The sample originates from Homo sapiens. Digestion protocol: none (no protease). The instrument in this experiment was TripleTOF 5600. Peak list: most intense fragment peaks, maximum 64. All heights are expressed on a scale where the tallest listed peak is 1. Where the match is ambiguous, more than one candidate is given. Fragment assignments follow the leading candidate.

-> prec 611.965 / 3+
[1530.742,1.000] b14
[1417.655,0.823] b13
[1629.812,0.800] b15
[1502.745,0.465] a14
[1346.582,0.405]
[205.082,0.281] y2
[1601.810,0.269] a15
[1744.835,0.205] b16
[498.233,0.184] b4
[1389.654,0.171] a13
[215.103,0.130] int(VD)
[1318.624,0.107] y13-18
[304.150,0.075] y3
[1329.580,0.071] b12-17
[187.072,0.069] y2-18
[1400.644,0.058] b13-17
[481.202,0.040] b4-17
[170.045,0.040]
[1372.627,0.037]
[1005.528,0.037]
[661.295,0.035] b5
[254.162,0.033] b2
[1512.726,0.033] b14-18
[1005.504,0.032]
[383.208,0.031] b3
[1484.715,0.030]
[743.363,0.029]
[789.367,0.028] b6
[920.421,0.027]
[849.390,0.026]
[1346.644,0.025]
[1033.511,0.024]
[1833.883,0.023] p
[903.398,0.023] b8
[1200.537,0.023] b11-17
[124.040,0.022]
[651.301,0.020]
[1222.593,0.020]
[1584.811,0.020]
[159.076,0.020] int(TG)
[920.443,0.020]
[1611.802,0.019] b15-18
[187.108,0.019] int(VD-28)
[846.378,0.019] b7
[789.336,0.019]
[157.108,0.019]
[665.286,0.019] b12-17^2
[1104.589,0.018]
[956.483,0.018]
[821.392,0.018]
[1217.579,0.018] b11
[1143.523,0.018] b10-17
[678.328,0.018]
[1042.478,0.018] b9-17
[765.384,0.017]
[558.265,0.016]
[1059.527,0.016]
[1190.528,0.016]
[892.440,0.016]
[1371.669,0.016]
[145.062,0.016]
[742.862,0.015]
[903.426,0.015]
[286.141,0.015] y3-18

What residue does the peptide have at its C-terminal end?
That is alanine (A).

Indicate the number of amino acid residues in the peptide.
17 residues in total.

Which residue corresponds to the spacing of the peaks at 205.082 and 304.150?
They sit 99.068 apart, and that matches valine (V) (residue mass 99.068).

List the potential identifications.
RPEDYQGGRTGEAIVDA
Certainty: 99%

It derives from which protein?
Protein disulfide-isomerase A6 (PDIA6, Q15084), residues 110 to 126.